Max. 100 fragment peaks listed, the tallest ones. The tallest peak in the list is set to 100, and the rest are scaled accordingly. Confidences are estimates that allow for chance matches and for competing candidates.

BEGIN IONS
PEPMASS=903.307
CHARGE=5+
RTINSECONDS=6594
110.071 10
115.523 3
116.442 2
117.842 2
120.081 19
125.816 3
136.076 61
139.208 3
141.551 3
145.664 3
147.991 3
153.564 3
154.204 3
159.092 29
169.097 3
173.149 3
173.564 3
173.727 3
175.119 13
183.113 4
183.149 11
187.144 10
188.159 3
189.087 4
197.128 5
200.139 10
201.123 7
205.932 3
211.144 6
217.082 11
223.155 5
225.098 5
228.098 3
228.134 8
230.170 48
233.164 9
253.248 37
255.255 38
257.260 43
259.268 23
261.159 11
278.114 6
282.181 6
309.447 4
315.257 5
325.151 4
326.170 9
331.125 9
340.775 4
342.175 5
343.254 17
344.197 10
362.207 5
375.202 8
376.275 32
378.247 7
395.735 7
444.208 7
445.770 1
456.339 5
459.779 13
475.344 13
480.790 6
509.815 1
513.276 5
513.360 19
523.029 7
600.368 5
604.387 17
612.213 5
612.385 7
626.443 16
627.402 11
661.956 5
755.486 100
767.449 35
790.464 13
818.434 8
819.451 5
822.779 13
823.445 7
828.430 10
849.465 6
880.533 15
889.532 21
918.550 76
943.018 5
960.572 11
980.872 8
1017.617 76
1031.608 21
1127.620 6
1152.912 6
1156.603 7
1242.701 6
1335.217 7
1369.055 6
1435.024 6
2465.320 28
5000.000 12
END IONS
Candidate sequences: {"(+229.16)-LIGLEYVISENLFLTLPDEEK(+229.16)PLWHSHLYEVK(+229.16)": "90%"}
Modified residues: a TMT 6/10/11-plex tag on the N-terminus, a TMT 6/10/11-plex tag on K21 and a TMT 6/10/11-plex tag on K32
Theoretical neutral mass: 4511.4965 Da
Protein: Oil body-associated protein 1A (KIW84_052913, A0A9D4WRN6)
Location: 84-115
Organism: Pisum sativum
Annotated peaks: 376.275 = y1, 475.344 = y2, 604.387 = y3, 767.449 = y4, 880.533 = y5, 819.451 = y11++, 2465.320 = y16, 343.254 = b1, 456.339 = b2, 513.360 = b3, 626.443 = b4, 755.486 = b5, 918.550 = b6, 1017.617 = b7, 315.257 = a1, 183.113 = int. IS-H2O, 183.149 = int. LP-CO, 189.087 = int. SE-CO, 200.139 = int. NL-CO, 201.123 = int. IS, 211.144 = int. LP, 217.082 = int. SE, 225.098 = int. HS, 228.134 = int. NL, 233.164 = int. LF-CO, 261.159 = int. LF, 326.170 = int. LPD, 331.125 = int. SEN, 344.197 = int. FLT-H2O, 362.207 = int. FLT, 375.202 = int. NLF, 444.208 = int. ISEN, 828.430 = int. PDEEK(+229.16), 110.071 = imm(H), 120.081 = imm(F), 136.076 = imm(Y), 159.092 = imm(W), 230.170 = tag ion

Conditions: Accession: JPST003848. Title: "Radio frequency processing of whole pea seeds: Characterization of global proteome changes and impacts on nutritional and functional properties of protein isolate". Species sampled: Lathyrus oleraceus subsp. oleraceus. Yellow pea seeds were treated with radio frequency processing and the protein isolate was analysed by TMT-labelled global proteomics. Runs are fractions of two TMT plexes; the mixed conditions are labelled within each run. The sample: material: seed protein isolate. Digestion of the proteins employed trypsin. Mass spectrometer used: Q Exactive.